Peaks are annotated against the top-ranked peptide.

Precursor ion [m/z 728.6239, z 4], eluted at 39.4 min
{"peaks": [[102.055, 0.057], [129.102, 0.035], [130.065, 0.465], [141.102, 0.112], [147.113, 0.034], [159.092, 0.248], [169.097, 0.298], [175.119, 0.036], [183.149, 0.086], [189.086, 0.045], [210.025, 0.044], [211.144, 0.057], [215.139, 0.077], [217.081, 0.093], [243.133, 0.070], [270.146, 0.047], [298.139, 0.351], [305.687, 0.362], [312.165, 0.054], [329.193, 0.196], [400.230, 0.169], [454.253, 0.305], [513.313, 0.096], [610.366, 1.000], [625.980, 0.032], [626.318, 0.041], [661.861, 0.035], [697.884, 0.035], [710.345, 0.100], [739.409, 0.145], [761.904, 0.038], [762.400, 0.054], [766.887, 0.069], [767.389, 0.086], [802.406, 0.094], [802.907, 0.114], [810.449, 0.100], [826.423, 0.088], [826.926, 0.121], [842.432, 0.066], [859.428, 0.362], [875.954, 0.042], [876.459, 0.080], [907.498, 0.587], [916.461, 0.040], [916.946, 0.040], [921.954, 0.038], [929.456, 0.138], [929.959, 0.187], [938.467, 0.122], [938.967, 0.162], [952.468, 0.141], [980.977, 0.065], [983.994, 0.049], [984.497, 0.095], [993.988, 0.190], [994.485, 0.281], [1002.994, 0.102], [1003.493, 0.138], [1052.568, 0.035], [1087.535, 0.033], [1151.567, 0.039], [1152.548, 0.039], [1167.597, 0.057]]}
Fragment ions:
175.119,y1 +R
329.193,y3 +PG
400.230,y4 +A
513.313,y5 +L
610.366,y6 +P
305.687,y6^2
739.409,y7 +Q(deam)
810.449,y8 +A
907.498,y9 +P
454.253,y9^2
243.133,b2 +LE
842.432,b7
1052.568,b9 +PI
1167.597,b10 +D
710.345,b12^2 +HD
766.887,b13^2 +L
802.406,b14^2 +A
859.428,b15^2 +N
952.468,b16^2 +W
1002.994,b17^2 +T
1151.567,b20^2 +PAQ(deam)
312.165,y3-NH3
993.988,b17-H2O^2
994.485,b17-NH3^2
215.139,a2
141.102,int PA-CO
169.097,int PA
183.149,int PI-CO
211.144,int PI
270.146,int TPA
298.139,int PAQ(deam)
102.055,imm E
159.092,imm W
767.389,b13^2+i
802.907,b14^2+i
1003.493,b17^2+i
Best hit: LEQEVSRPIDHDLANWTPAQ(deam)PLAPGR
Match probability: 99%
Elemental formula: C128H199N37O41; Cleavages seen: 17 of 25; From protein: Breast cancer anti-estrogen resistance protein 1 (BCAR1, P56945); Species: Homo sapiens; Measured neutral mass: 2910.466 Da; Stretches of unproven order: L1-E2, Q3-R7, P8-I9, H11-D12, P24-G25

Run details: The sample derives from Homo sapiens. Adenoviral p130Cas WT/15F overexpression in HUVECs, anti-p130Cas or IgG immunoprecipitation, on-bead trypsin elution, C18 StageTip; nanoLC (40 min C18 gradient) Q Exactive positive DDA top12, MaxQuant label-free quantification. Conditions of this sample: strain: HUVEC; material: endothelial cell lysate immunoprecipitate; genotype: p130Cas 15F mutant overexpression; treatment: VEGF; time: 10 min; extract: p130Cas IP; method: nanoLC-MS/MS Q Exactive, label-free DDA. Digestion: trypsin. Ions fragmented via HCD.